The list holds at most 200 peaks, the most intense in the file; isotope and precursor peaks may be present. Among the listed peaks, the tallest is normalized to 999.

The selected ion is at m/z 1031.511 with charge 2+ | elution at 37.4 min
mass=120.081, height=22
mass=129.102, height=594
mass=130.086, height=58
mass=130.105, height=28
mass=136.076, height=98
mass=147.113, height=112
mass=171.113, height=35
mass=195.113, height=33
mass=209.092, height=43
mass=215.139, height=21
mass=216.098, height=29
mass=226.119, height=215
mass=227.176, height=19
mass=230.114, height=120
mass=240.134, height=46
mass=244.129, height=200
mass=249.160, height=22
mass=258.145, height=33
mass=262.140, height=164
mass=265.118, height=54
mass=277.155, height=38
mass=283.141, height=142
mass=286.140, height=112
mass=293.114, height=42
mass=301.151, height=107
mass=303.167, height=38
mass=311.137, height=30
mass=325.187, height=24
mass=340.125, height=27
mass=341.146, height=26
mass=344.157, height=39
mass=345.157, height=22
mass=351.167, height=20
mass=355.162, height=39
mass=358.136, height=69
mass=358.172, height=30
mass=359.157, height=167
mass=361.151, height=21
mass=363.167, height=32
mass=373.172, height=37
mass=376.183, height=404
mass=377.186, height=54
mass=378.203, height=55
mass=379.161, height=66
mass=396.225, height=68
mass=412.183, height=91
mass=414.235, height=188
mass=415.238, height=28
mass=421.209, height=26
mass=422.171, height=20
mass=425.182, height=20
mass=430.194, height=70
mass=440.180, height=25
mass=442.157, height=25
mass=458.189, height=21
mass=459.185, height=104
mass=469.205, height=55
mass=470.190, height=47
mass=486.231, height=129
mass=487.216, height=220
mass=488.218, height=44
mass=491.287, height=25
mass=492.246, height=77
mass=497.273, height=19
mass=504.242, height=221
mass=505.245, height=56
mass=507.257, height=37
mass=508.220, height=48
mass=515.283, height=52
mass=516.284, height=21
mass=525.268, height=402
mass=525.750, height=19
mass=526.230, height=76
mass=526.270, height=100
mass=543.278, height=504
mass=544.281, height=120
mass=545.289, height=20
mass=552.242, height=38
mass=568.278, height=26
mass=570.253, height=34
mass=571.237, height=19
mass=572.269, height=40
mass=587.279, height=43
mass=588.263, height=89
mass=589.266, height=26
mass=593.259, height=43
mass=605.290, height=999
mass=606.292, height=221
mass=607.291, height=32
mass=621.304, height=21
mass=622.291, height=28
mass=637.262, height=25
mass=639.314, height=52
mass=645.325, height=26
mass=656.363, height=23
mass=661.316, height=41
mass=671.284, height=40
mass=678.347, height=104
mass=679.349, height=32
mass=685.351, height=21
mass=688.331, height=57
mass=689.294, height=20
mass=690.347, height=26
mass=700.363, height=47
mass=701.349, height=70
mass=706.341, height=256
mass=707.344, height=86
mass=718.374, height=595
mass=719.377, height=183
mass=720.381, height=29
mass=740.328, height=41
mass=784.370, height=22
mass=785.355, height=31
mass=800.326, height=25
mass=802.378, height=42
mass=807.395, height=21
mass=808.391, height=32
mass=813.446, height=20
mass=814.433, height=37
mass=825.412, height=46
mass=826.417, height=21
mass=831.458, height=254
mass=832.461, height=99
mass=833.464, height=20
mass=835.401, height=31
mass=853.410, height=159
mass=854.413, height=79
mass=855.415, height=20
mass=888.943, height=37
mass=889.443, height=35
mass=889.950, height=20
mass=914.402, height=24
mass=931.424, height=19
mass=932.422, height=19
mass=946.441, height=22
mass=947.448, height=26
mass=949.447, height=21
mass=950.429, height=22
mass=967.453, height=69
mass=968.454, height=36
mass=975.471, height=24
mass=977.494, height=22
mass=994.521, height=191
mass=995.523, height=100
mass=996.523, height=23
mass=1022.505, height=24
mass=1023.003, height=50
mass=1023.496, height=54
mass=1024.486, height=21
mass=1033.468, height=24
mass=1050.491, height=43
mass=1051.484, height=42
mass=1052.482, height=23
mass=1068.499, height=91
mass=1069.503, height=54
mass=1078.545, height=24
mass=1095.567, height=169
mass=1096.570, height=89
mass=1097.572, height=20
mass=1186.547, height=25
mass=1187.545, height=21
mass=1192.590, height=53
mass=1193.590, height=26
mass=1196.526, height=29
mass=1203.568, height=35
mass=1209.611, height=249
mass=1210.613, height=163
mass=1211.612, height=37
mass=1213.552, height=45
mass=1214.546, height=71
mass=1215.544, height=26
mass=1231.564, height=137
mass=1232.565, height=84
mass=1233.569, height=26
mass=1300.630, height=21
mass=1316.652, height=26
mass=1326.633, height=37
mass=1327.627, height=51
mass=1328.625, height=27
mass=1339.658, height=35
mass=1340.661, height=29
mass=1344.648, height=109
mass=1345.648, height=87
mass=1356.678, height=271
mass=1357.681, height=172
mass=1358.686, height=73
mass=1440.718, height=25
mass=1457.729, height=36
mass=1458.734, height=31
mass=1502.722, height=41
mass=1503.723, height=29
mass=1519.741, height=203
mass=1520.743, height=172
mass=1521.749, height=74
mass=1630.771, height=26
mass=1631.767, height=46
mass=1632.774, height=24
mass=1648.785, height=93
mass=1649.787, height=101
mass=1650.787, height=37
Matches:
  LGDKEYFNTYIITQNDK (0.99)
Mods: none
Formula: C93H140N22O31
Monoisotopic mass: 2061.0055 Da
Bond coverage: 15 of 16
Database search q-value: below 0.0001
Precursor neutral mass: 2061.007 Da
Assigned peaks: imm(F) at 120.081, y1-H2O at 129.102, y1-NH3 at 130.086, y1-H2O iso1 at 130.105, imm(Y) at 136.076, y1 at 147.113, b2 at 171.113, int IT at 215.139, int NT at 216.098, int II at 227.176, int TQ at 230.114, y2-H2O at 244.129, int YI-CO at 249.160, a3 at 258.145, y2 at 262.140, int TY at 265.118, int YI at 277.155, b3 at 286.140, int EY at 293.114, int GDK at 301.151, int YF at 311.137, int TQN at 344.157, int FNT-H2O at 345.157, int DKE-H2O at 355.162, int QND at 358.136, y3-H2O at 358.172, y3-NH3 at 359.157, int NTY-H2O at 361.151, int FNT at 363.167, int DKE at 373.172, y3 at 376.183, y3 iso1 at 377.186, int TYI at 378.203, int NTY at 379.161, b4-H2O at 396.225, b4 at 414.235, b4 iso1 at 415.238, int KEY at 421.209, int EYF-H2O at 422.171, int YFN at 425.182, int GDKE at 430.194, int EYF at 440.180, int TQND at 459.185, y4-H2O at 486.231, y4-NH3 at 487.216, y4-NH3 iso1 at 488.218, int TYII at 491.287, int NTYI at 492.246, y4 at 504.242, y4 iso1 at 505.245, a5 at 515.283, a5 iso1 at 516.284, b5-H2O at 525.268, b9-H2O++ at 525.750, int YFNT at 526.230, b5-H2O iso1 at 526.270, b5 at 543.278, b5 iso1 at 544.281, b5 iso2 at 545.289, int KEYF at 568.278, y5-H2O at 587.279, y5-NH3 at 588.263, y5-NH3 iso1 at 589.266, y5 at 605.290, y5 iso1 at 606.292, y5 iso2 at 607.291, a6 at 678.347, a6 iso1 at 679.349, b6-H2O at 688.331, y6-H2O at 700.363, y6-NH3 at 701.349, b6 at 706.341, b6 iso1 at 707.344, y6 at 718.374, y6 iso1 at 719.377, y6 iso2 at 720.381, y7-H2O at 813.446, y7-NH3 at 814.433, a7 at 825.412, a7 iso1 at 826.417, y7 at 831.458, y7 iso1 at 832.461, y7 iso2 at 833.464, b7-H2O at 835.401, b7 at 853.410, b7 iso1 at 854.413, b7 iso2 at 855.415, y14++ at 888.943, y14++ iso1 at 889.443, y14++ iso2 at 889.950, b8-H2O at 949.447, b8-NH3 at 950.429, b8 at 967.453, b8 iso1 at 968.454, y8-NH3 at 977.494, y8 at 994.521, y8 iso1 at 995.523, y8 iso2 at 996.523, prec-H2O++ at 1022.505, prec-NH3++ at 1023.003, b9-H2O at 1050.491, b9 at 1068.499, b9 iso1 at 1069.503, y9-NH3 at 1078.545, y9 at 1095.567, y9 iso1 at 1096.570, y9 iso2 at 1097.572, y10-NH3 at 1192.590, y10-NH3 iso1 at 1193.590, a10 at 1203.568, y10 at 1209.611, y10 iso1 at 1210.613, y10 iso2 at 1211.612, b10-H2O at 1213.552, b10-NH3 at 1214.546, b10-NH3 iso1 at 1215.544, b10 at 1231.564, b10 iso1 at 1232.565, b10 iso2 at 1233.569, a11 at 1316.652, b11-H2O at 1326.633, b11-NH3 at 1327.627, b11-NH3 iso1 at 1328.625, y11-NH3 at 1339.658, y11-NH3 iso1 at 1340.661, b11 at 1344.648, b11 iso1 at 1345.648, y11 at 1356.678, y11 iso1 at 1357.681, y11 iso2 at 1358.686, b12-NH3 at 1440.718, b12 at 1457.729, b12 iso1 at 1458.734, y12-NH3 at 1502.722, y12-NH3 iso1 at 1503.723, y12 at 1519.741, y12 iso1 at 1520.743, y12 iso2 at 1521.749, y13-H2O at 1630.771, y13-NH3 at 1631.767, y13-NH3 iso1 at 1632.774, y13 at 1648.785, y13 iso1 at 1649.787, y13 iso2 at 1650.787

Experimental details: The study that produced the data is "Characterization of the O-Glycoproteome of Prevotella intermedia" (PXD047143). Organism: Prevotella intermedia ATCC 25611 = DSM 20706. Sample details: strain: ATCC 25611. Enzyme used for proteolysis: trypsin. Acquisition was done on Orbitrap Fusion Lumos.